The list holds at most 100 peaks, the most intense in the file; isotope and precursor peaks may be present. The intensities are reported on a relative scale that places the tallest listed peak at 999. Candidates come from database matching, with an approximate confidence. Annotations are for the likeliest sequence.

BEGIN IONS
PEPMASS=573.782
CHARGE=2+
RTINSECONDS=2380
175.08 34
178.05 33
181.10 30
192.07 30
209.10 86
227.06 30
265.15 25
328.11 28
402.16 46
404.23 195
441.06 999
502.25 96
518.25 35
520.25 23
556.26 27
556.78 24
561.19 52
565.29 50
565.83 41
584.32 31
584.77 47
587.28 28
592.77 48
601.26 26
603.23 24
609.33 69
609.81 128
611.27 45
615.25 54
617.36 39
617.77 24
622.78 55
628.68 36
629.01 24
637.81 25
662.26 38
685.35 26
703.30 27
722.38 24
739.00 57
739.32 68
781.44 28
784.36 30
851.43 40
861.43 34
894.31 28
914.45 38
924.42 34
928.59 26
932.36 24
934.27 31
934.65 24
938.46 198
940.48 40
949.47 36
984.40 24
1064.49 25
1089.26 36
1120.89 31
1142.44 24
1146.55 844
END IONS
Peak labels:
  722.38 y_6+
  851.43 y_7+ +E
  938.46 y_8+ +S
  209.10 b_2+ +AH
  520.25 b_5-H2O+
  1146.55 prec+
Possible peptides:
  AHSEIEFSAR (0.90)
Modifications: none
Elemental formula: C49H75N15O17
Explained intensity: 27%
Bonds covered: 3 of 9
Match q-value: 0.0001
Protein match: Lipid/polyisoprenoid-binding YceI-like domain-containing protein (CPM_1790, A0A1N5WIB6)
Species: Cuniculiplasma divulgatum
Order not shown by the fragments: A1-H2, I5-R10

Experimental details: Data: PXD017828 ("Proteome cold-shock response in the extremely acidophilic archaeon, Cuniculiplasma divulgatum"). Material from Cuniculiplasma divulgatum was analysed. Conditions of this sample: strain: S5 (JCM 30642T); material: cells; medium: modified DSMZ medium 88. Protein digestion was performed with trypsin.